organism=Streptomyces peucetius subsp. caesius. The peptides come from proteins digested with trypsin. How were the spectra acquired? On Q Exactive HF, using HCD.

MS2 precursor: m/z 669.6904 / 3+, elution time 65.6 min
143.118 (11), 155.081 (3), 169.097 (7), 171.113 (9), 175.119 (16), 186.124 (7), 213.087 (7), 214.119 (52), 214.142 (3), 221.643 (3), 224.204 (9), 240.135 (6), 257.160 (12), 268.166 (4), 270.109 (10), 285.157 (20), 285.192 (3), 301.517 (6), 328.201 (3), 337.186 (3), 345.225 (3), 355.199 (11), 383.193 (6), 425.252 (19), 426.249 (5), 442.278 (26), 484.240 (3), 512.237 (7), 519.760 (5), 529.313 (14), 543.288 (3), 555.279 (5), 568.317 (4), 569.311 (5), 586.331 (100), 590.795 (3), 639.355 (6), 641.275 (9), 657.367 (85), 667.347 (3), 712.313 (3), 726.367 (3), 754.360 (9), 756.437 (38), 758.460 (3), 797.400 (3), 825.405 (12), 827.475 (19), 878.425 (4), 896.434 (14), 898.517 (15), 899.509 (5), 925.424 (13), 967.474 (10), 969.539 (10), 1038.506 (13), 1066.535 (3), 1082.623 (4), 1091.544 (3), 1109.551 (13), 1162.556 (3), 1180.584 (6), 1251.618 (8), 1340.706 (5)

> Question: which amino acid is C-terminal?
Arginine (R)

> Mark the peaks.
175.12: y1; 345.23: y3; 442.28: y4; 221.64: y4 2+; 529.31: y5; 586.33: y6; 657.37: y7; 756.44: y8; 827.48: y9; 898.52: y10; 969.54: y11; 1082.62: y12; 1340.71: y14; 214.12: b3; 285.16: b4; 667.35: b8; 925.42: b10; 1038.51: b11; 1109.55: b12; 1180.58: b13; 1251.62: b14; 328.20: y3-NH3; 425.25: y4-NH3; 568.32: y6-H2O; 569.31: y6-NH3; 639.36: y7-H2O; 1091.54: b12-H2O; 1162.56: b13-H2O; 186.12: a3; 257.16: a4; 143.12: internal VA-CO; 155.08: internal PG; 169.10: internal AP; 171.11: internal VA; 213.09: internal PD; 268.17: internal VAP; 270.11: internal PDG; 355.20: internal SPGL; 383.19: internal VAPD; 512.24: internal PDGIE; 641.28: internal PDGIEE

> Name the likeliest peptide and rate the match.
GGVAPDGIEELAAAVAGSPGLR (confidence 0.99)

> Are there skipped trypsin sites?
No missed sites.

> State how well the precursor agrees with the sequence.
Error +3.0 ppm vs. calculated m/z 669.6884.

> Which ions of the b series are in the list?
b3, b4, b8, b10, b11, b12, b13 and b14.